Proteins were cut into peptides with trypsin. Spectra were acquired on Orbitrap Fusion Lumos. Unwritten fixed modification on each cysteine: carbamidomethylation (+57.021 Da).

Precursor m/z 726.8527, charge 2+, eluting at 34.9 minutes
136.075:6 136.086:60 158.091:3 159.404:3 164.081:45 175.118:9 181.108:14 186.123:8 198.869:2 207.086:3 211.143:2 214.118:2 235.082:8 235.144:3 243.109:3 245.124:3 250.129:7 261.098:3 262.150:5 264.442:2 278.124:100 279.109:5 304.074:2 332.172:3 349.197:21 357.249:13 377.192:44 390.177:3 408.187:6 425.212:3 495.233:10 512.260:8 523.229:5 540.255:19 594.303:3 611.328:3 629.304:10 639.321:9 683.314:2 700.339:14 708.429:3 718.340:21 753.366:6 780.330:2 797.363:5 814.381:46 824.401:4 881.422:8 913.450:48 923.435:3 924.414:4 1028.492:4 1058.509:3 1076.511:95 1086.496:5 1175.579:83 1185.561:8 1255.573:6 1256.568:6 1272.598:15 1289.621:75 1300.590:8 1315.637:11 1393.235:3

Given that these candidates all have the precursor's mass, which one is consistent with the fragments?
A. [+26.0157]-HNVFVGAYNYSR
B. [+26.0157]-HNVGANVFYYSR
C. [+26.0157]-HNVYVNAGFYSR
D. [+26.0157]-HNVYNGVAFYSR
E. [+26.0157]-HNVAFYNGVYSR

Answer: C

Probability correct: 90%
Interpreted peaks:
175.12,y1
262.15,y2
425.21,y3
629.30,y5
700.34,y6
814.38,y7
913.45,y8
1076.51,y9
1175.58,y10
1289.62,y11
164.08,b1
278.12,b2
377.19,b3
540.26,b4
639.32,b5
753.37,b6
824.40,b7
881.42,b8
1028.49,b9
158.09,y1-NH3
245.12,y2-NH3
408.19,y3-NH3
683.31,y6-NH3
1058.51,y9-H2O
1272.60,y11-NH3
261.10,b2-NH3
523.23,b4-NH3
136.09,a1
250.13,a2
349.20,a3
512.26,a4
611.33,a5
718.34,precursor-NH3++
186.12,internal-NV-CO
214.12,internal-NV
243.11,internal-NAG
390.18,internal-NAGF
136.08,Imm-Y